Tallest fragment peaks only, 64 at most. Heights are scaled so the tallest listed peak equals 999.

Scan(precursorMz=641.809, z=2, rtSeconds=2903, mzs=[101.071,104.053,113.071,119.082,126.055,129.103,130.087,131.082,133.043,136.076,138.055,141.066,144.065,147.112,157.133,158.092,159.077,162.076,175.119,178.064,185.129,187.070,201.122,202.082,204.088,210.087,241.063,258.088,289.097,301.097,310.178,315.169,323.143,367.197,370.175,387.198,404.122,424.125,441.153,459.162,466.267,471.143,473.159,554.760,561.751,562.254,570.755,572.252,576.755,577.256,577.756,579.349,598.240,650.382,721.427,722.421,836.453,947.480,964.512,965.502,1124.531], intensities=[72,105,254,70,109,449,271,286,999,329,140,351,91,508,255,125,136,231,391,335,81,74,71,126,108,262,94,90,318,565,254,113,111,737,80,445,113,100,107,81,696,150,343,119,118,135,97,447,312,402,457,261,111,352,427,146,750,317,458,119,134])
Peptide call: GTC(cam)QDAAIVGYK
Confidence: high
Modifications: carbamidomethylation on C3
Bonds covered: 10 of 11
Protein match: Profilin-1 (PFN1, P07737)
Position in protein: 15-26
Order not shown by the fragments: G1-T2
Explained peaks: imm Q at 101.071 | y1-H2O at 129.103 | y1-NH3 at 130.087 | a2 at 131.082 | imm C(cam) at 133.043 | imm Y at 136.076 | b2-H2O at 141.066 | y1 at 147.112 | AI-CO internal at 157.133 | b2 at 159.077 | AI internal at 185.129 | DA internal at 187.070 | C(cam)Q internal at 289.097 | b3-H2O at 301.097 | y2 at 310.178 | y3 at 367.197 | C(cam)QD internal at 404.122 | y4 at 466.267 | y5 at 579.349 | y6 at 650.382 | y7 at 721.427 | y8 at 836.453 | y9-NH3 at 947.480 | y9 at 964.512 | y10 at 1124.531

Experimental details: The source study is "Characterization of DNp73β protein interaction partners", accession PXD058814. Species: Homo sapiens. Experimental condition: strain: Saos-2; material: cells; genotype: adenoviral overexpression of DNp73beta; extract: co-immunoprecipitate. The proteins were cleaved with trypsin. These are HCD spectra acquired on Q Exactive HF.